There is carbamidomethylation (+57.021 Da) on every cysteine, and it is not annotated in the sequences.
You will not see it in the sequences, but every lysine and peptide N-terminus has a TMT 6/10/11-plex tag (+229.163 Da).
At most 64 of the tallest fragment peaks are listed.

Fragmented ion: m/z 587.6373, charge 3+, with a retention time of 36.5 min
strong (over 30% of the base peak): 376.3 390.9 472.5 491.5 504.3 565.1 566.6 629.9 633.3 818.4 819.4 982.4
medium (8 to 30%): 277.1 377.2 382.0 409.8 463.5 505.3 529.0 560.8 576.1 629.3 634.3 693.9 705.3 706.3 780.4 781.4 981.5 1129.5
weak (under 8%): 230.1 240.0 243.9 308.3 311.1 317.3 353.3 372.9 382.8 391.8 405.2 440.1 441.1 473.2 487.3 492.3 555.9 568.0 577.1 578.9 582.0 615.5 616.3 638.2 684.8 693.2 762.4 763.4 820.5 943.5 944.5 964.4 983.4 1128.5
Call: M[+15.9949]AQELYM[+15.9949]EQK
Probability correct: 0.99
Modifications: oxidation on M1 and oxidation on M7
Elemental formula: C70[13C]8H127N15[15N]2O24S2
Theoretical neutral mass: 1759.8890 Da
Mass error: +0.6 ppm
Species: Homo sapiens
Measured neutral mass: 1759.890 Da
Residues whose order the peaks leave open: M1-E4
Marked peaks: 376.3 = y1 +K, 504.3 = y2 +Q, 633.3 = y3 +E, 317.3 = y3²⁺, 780.4 = y4 +M[+15.9949], 390.9 = y4²⁺, 943.5 = y5 +Y, 472.5 = y5²⁺, 529.0 = y6²⁺ +L, 705.3 = b4, 818.4 = b5 +L, 409.8 = b5²⁺, 981.5 = b6 +Y, 491.5 = b6²⁺, 1128.5 = b7 +M[+15.9949], 565.1 = b7²⁺, 629.3 = b8²⁺ +E, 487.3 = y2-NH3, 762.4 = y4-H2O, 763.4 = y4-NH3, 505.3 = y2 13C

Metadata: The sample is from Homo sapiens. Recorded for this sample: run type: fraction series; strain: Jurkat; material: cells; health: T-cell acute lymphoblastic leukemia cell line; time: 4 hours; tmt channels: vehicle (DMSO) x3, ALV1 1 µM, ALV2 1 µM; fraction: 6. Digestion of the proteins employed trypsin. MS instrument: Orbitrap Fusion Lumos | fragmentation: CID. Fragment m/z values are accurate only to about 0.5.